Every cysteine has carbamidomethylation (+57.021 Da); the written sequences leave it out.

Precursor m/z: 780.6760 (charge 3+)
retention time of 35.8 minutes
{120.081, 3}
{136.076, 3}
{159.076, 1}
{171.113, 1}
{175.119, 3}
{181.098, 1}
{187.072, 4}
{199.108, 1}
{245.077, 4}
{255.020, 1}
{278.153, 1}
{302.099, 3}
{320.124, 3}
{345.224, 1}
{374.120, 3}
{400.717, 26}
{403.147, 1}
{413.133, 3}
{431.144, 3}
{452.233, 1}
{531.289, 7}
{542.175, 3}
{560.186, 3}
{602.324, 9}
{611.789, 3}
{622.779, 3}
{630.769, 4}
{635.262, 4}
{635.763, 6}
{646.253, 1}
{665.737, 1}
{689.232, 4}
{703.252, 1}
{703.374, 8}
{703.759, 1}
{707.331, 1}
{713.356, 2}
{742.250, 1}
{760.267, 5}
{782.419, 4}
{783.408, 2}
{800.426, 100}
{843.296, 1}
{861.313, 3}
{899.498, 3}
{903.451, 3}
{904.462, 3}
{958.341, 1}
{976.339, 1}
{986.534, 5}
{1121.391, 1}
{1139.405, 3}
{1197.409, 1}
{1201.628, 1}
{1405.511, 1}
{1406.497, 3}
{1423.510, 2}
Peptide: GEDEEEATDYGGTSVPTAGEAVR
P(correct): 0.99
Runners-up: -
Modifications: none
Calculated mass: 2339.0037 Da
Precursor error: +1.1 ppm
Matched intensity: 82%
Organism: Homo sapiens
Annotated peaks:
| m/z | ion |
|---|---|
| 136.08 | immonium Y |
| 159.08 | a2 |
| 171.11 | internal AV |
| 175.12 | y1 |
| 181.10 | internal PT-H2O |
| 187.07 | b2 |
| 199.11 | internal PT |
| 245.08 | internal ED |
| 302.10 | b3 |
| 345.22 | y3 |
| 374.12 | internal EDE |
| 400.72 | y8²⁺ |
| 403.15 | a4 |
| 413.13 | b4-H2O |
| 431.14 | b4 |
| 531.29 | y5 |
| 542.18 | b5-H2O |
| 560.19 | b5 |
| 602.32 | y6 |
| 689.23 | b6 |
| 703.37 | y7 |
| 742.25 | b7-H2O |
| 760.27 | b7 |
| 782.42 | y8-H2O |
| 783.41 | y8-NH3 |
| 800.43 | y8 |
| 843.30 | b8-H2O |
| 861.31 | b8 |
| 899.50 | y9 |
| 958.34 | b9-H2O |
| 976.34 | b9 |
| 986.53 | y10 |
| 1121.39 | b10-H2O |
| 1139.41 | b10 |
| 1201.63 | y13 |
| 1423.51 | b14-H2O |

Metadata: Species: Homo sapiens. The method of fragmentation was HCD.